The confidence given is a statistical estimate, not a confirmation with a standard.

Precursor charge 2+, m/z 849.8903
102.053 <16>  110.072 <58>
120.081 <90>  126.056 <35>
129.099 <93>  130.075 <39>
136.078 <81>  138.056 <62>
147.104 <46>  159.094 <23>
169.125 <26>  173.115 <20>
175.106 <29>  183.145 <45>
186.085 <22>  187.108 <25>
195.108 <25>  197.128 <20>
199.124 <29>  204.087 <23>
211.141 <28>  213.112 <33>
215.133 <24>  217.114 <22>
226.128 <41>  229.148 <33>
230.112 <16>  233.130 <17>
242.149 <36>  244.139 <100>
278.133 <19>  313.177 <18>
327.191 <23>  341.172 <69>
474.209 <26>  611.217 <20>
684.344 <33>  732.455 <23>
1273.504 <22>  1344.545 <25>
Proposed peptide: AGIIATGDEFIC(mmts)DEAK, probable
PTMs: methylthio (MMTS) blocking on C12 | Theoretical neutral mass: 1697.7641 Da | Mass error: +1.2 ppm | Share of listed intensity explained: 15% | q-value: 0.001 | Taxon: Campylobacter jejuni
Peak annotations: {"immonium E": 102.053, "immonium F": 120.081, "b3": 242.149, "y5": 611.217, "y11": 1273.504, "y12": 1344.545}

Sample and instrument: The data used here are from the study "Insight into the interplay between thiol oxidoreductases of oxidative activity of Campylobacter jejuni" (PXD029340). The sample was sourced from Campylobacter jejuni subsp. jejuni 81116. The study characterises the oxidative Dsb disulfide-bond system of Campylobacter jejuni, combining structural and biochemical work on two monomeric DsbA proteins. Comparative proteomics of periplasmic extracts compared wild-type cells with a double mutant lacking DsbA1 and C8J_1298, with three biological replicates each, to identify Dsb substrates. Sample conditions: strain: 81116; genome: CP000814; material: cells; extract: periplasmic proteins (osmotic shock, TCA precipitation); medium: BHI with 5% fetal bovine serum; time: 16-18 h; setting: microaerobic, 37 °C. Proteins were proteolysed with trypsin. Mass spectrometer: Q Exactive.